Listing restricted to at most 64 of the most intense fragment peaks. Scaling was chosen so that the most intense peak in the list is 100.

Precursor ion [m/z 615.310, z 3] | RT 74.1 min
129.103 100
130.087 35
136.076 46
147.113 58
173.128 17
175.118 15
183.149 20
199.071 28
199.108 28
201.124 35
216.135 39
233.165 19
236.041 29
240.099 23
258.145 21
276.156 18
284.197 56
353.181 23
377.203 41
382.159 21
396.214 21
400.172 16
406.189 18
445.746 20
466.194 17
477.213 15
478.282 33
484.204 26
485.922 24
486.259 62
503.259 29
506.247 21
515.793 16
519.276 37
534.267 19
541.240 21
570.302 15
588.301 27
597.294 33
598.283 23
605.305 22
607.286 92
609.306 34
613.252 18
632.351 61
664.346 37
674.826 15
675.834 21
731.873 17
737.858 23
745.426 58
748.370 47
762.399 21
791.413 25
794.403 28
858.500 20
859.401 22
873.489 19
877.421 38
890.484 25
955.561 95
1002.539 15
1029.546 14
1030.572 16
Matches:
- QQLM[+15.9949]STHEQILIC[+71.0371]GR 75%
Peaks accounted for:
175.118	y1
406.189	y3
519.276	y4
632.351	y5
745.426	y6
873.489	y7
1002.539	y8
570.302	y9^2+
664.346	y11^2+
737.858	y12^2+
794.403	y13^2+
762.399	y13-CH4SO^2+
240.099	b2-NH3
353.181	b3-NH3
477.213	b8-H2O^2+
541.240	b9-H2O^2+
598.283	b10-NH3^2+
609.306	precursor-H2O^3+

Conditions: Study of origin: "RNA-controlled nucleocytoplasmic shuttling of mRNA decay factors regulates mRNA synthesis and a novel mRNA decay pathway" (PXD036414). The biological source of the sample is Saccharomyces cerevisiae. FLAG-tagged Xrn1 interactome affinity purified from yeast, separated by SDS-PAGE, in-gel trypsin digestion, LC-MS/MS on Q Exactive. Conditions of this sample: treatment: anti-FLAG pull-down (bait Xrn1-FLAG); extract: SDS-PAGE in-gel tryptic digest. The digestion used trypsin. Instrument: Q Exactive (fragmentation by HCD).